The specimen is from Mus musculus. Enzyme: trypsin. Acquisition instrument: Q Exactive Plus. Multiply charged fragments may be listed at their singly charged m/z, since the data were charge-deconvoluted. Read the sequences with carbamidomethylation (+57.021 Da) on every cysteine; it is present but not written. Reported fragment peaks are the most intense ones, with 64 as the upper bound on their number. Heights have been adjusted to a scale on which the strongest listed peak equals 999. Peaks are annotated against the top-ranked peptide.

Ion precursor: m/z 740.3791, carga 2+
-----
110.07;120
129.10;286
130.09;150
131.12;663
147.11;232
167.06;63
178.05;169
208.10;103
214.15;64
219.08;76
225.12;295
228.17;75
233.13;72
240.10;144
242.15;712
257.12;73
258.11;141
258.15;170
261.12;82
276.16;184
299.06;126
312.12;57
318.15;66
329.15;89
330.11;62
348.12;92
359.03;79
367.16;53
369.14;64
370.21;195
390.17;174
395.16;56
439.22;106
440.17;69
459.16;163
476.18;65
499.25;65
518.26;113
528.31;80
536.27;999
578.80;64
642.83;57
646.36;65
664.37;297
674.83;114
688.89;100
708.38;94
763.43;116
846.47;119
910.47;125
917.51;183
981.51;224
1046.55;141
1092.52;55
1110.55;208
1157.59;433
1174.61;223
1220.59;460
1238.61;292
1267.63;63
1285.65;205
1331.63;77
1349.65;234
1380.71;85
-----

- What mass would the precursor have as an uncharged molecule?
  Multiplying (m/z − 1.00728) by 2 gives a neutral mass of 1478.744 Da.

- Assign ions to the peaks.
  {"y1 +K": 147.11, "y2 +E": 276.16, "y3 +Y": 439.22, "y4 +P": 536.27, "y5 +K": 664.37, "y6 +V": 763.43, "y7 +M[Oxidation]": 910.47, "y8 +A": 981.51, "y9 +E": 1110.55, "y10 +Q": 1238.61, "b2 +LQ": 242.15, "b3 +Q": 370.21, "b4 +E": 499.25, "y1-H2O": 129.10, "y1-NH3": 130.09, "y2-H2O": 258.15, "y4-H2O": 518.26, "y5-H2O": 646.36, "y7-CH4SO": 846.47, "y8-CH4SO": 917.51, "y9-CH4SO": 1046.55, "y10-CH4SO": 1174.61, "y10-H2O": 1220.59, "y11-NH3": 1349.65, "y11-H2O++": 674.83, "b2-NH3": 225.12, "a2": 214.15, "p-CH4SO++": 708.38, "internal AM[Oxidation]": 219.08, "internal VK": 228.17, "internal PY-CO": 233.13, "internal QE-H2O": 240.10, "internal QQ": 257.12, "internal QE": 258.11, "internal PY": 261.12, "internal AM[Oxidation]V": 318.15, "internal QEA": 329.15, "internal EAM[Oxidation]-H2O": 330.11, "internal EAM[Oxidation]": 348.12, "internal PYE": 390.17, "internal QEAM[Oxidation]": 476.18}

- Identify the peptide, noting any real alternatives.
  - LQQEAM[Oxidation]VKPYEK, 99%

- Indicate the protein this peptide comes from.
  Phosducin-like protein 2 (Pdcl2, Q78Y63), residues 37 to 48.

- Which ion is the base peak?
  m/z 536.27 is labelled y4, which refers to the last 4 residues (PYEK), charge 1+.

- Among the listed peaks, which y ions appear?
  y1, y2, y3, y4, y5, y6, y7, y8, y9 and y10.